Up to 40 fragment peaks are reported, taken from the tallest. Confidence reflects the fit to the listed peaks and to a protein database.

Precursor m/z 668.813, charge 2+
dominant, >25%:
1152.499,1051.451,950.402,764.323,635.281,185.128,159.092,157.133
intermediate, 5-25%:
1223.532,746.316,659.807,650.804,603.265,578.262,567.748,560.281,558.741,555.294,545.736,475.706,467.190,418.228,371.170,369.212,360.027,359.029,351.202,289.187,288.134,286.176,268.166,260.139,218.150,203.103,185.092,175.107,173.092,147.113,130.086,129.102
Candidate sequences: {"LATTWEGC(cam)EAAK": "99%"}
Monoisotopic mass: 1335.6129 Da | Cleavages seen: 11 of 11 | Residues the ladder does not order: none
Marked peaks:
147.11: y1 +K
218.15: y2 +A
289.19: y3 +A
418.23: y4 +E
578.26: y5 +C(cam)
635.28: y6 +G
764.32: y7 +E
950.40: y8 +W
475.71: y8 2+
1051.45: y9 +T
1152.50: y10 +T
1223.53: y11 +A
185.13: b2 +LA
286.18: b3 +T
129.10: y1-H2O
130.09: y1-NH3
746.32: y7-H2O
467.19: y8-NH3 2+
567.75: y10-H2O 2+
603.27: y11-H2O 2+
268.17: b3-H2O
369.21: b4-H2O
555.29: b5-H2O
157.13: a2
659.81: parent-H2O 2+
173.09: int. AT
175.11: int. TT-CO
185.09: int. TT-H2O
203.10: int. TT
260.14: int. TW-CO
288.13: int. TW
159.09: immonium W

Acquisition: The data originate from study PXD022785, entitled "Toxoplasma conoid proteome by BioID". The sample was prepared from Toxoplasma gondii RH. Sample details: strain: RH Δku80 TATi; material: tachyzoites; treatment: biotin; dose: 150 µM; time: 24 h; medium: ED1 medium in human foreskin fibroblasts; extract: streptavidin pulldown. Protein digestion was performed with trypsin. The mass spectrometer used for acquisition was Q Exactive.